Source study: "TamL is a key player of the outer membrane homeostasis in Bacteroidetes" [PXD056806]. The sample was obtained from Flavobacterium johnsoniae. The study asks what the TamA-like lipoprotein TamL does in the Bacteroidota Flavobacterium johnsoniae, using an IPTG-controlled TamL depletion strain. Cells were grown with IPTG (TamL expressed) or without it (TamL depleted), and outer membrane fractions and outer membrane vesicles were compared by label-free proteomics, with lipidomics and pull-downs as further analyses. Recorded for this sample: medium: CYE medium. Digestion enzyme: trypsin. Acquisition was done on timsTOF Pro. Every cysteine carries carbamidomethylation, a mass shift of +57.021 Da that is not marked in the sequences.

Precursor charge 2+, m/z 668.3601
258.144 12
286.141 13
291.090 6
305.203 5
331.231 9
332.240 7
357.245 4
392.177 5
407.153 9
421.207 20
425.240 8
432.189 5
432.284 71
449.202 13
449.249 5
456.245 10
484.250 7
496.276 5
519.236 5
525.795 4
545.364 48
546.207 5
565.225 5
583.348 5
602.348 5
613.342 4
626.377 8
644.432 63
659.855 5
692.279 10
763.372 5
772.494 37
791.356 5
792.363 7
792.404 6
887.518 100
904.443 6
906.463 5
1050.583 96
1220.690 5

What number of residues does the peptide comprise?
It contains 12 residues.

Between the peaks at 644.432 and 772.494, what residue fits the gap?
Observed 128.062, residue mass 128.059, matched to glutamine (Q).

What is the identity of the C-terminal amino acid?
K, that is, lysine.

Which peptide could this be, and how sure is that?
N[+0.9840]GIYDQVITALK - near certain

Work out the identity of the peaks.
258.144 a3, 286.141 b3, 331.231 y3, 407.153 internal YDQ, 421.207 a4, 432.284 y4, 449.202 b4, 456.245 internal DQVI, 525.795 y9^2, 545.364 y5, 644.432 y6, 659.855 precursor-NH3^2, 692.279 b6, 772.494 y7, 791.356 b7, 887.518 y8, 904.443 b8, 1050.583 y9, 1220.690 y11

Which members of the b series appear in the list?
b3, b4, b6, b7 and b8.

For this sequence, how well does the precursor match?
Computed m/z 668.3614, giving -1.9 ppm error.

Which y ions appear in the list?
y3, y4, y5, y6, y7, y8, y9 and y11.

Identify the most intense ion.
The signal at m/z 887.518 is annotated y8: the last 8 residues (DQVITALK), charge 1+.